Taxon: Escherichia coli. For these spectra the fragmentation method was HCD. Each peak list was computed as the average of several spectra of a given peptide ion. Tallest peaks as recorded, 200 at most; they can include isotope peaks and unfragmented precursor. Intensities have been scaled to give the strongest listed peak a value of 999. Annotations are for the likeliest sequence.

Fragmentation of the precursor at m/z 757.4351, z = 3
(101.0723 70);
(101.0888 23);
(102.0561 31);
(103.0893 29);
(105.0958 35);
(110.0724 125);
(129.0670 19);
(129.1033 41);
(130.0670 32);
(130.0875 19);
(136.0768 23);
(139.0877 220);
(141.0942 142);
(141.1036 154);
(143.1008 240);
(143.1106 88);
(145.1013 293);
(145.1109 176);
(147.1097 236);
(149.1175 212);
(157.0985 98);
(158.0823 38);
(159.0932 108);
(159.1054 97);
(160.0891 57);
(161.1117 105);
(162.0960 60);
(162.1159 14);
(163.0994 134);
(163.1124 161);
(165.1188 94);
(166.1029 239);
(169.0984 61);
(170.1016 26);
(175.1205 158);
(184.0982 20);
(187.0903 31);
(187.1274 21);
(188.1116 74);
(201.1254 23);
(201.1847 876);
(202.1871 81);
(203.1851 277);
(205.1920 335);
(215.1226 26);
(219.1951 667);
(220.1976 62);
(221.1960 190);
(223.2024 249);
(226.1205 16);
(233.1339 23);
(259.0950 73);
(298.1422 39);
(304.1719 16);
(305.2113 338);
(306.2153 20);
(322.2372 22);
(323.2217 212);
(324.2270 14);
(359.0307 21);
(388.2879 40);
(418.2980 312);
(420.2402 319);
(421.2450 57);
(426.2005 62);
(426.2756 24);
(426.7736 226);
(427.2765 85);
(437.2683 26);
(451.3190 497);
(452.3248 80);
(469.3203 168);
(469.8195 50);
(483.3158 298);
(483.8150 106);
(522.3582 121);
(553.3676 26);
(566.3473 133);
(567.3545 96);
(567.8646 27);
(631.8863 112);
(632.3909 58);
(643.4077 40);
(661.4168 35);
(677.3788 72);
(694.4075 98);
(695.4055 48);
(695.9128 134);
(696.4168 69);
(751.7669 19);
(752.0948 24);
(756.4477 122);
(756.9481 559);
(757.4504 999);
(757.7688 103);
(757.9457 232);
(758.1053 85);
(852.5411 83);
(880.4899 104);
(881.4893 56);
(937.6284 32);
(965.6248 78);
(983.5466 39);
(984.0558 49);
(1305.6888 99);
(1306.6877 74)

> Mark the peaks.
451.3190,y1 +K[iTRAQ8plex]
566.3473,y2 +D
694.4075,y3 +Q
880.4899,y4 +W
1305.6888,y8
420.2402,b1 +[iTRAQ8plex]-D
852.5411,b2 +K[iTRAQ8plex]
426.7736,b2(2+)
965.6248,b3 +I
483.3158,b3(2+)
631.8863,b6(2+) +PAE
695.9128,b7(2+) +Q
677.3788,y3-17
937.6284,a3
751.7669,parent-17(3+)
298.1422,internal PAE
426.2005,internal PAEQ
101.0723,imm. Q
102.0561,imm. E
159.0932,imm. W
305.2113,tag ion
306.2153,tag ion 13C
421.2450,b1 13C
427.2765,b2(2+) 13C
452.3248,y1 13C
483.8150,b3(2+) 13C
567.3545,y2 13C
632.3909,b6(2+) 13C
695.4055,y3 13C
696.4168,b7(2+) 13C
752.0948,parent-17(3+) 13C
881.4893,y4 13C
1306.6877,y8 13C

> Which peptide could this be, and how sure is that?
[iTRAQ8plex]-DK[iTRAQ8plex]IPAEQWQDK[iTRAQ8plex] - 99%

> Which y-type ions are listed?
y1, y2, y3, y4 and y8.